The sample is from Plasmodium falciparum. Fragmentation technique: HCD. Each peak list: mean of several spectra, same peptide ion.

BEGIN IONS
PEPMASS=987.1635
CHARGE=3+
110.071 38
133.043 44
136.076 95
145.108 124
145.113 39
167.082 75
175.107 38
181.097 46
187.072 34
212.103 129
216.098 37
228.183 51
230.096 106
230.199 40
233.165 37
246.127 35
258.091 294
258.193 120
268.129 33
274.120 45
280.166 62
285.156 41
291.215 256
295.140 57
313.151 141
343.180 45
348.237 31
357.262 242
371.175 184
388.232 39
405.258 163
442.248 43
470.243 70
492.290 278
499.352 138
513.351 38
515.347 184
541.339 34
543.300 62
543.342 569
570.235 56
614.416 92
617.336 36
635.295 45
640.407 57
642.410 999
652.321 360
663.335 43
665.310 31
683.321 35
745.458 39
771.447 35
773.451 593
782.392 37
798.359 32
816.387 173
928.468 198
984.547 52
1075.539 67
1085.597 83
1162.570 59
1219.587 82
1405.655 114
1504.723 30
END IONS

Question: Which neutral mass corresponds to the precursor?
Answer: First m/z − 1.00728, then × 3: 2958.469 Da.

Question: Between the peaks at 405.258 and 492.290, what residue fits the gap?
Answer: Subtraction gives 87.032, which matches the residue mass of serine (S) (87.032).

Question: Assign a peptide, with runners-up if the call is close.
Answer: {"[iTRAQ4plex]-IVWVMPNTPC[Carbamidomethyl]LVGEGSFIYC[Carbamidomethyl]SNK[iTRAQ4plex]": "99%"}

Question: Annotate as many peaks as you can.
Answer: 291.215 = y1, 405.258 = y2, 492.290 = y3, 652.321 = y4, 928.468 = y6, 1075.539 = y7, 1162.570 = y8, 1219.587 = y9, 1405.655 = y11, 1504.723 = y12, 258.193 = b1, 357.262 = b2, 543.342 = b3, 642.410 = b4, 773.451 = b5, 984.547 = b7, 1085.597 = b8, 388.232 = y2-NH3, 635.295 = y4-NH3, 798.359 = y5-NH3, 230.199 = a1, 515.347 = a3, 614.416 = a4, 745.458 = a5, 187.072 = internal GE, 212.103 = internal PN, 216.098 = internal NT, 230.096 = internal PC[Carbamidomethyl]-CO, 246.127 = internal C[Carbamidomethyl]L-CO, 258.091 = internal PC[Carbamidomethyl], 274.120 = internal C[Carbamidomethyl]L, 295.140 = internal PNT-H2O, 313.151 = internal PNT, 371.175 = internal PC[Carbamidomethyl]L, 470.243 = internal PC[Carbamidomethyl]LV, 570.235 = internal PNTPC[Carbamidomethyl], 683.321 = internal PNTPC[Carbamidomethyl]L, 133.043 = imm C(cam), 136.076 = imm Y, 145.108 = tag ion

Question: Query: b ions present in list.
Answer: b1, b2, b3, b4, b5, b7 and b8.